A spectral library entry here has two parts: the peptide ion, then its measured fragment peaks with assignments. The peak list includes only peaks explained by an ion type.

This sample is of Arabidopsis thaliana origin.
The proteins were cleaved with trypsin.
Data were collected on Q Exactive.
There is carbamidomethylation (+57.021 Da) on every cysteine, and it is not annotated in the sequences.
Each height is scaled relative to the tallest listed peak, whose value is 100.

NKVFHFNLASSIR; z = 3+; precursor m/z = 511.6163
120.081,100%(imm. F)  175.119,38%(y(1)+)  110.072,35%(imm. H)  173.129,22%(SI-CO internal)  760.430,22%(y(7)+)
533.306,21%(y(5)+)  462.267,19%(y(4)+)  907.501,16%(y(8)+)  285.135,11%(FH internal)  646.390,11%(y(6)+)
201.124,6%(SI internal)  522.785,6%(y(9)++)  226.119,5%(b(2)-NH3+)  158.092,5%(y(1)-NH3+)  384.202,3%(VFH internal)
257.141,3%(FH-CO internal)  112.088,2%(imm. R-NH3)  626.339,2%(b(5)+)
Chance of being right: 98%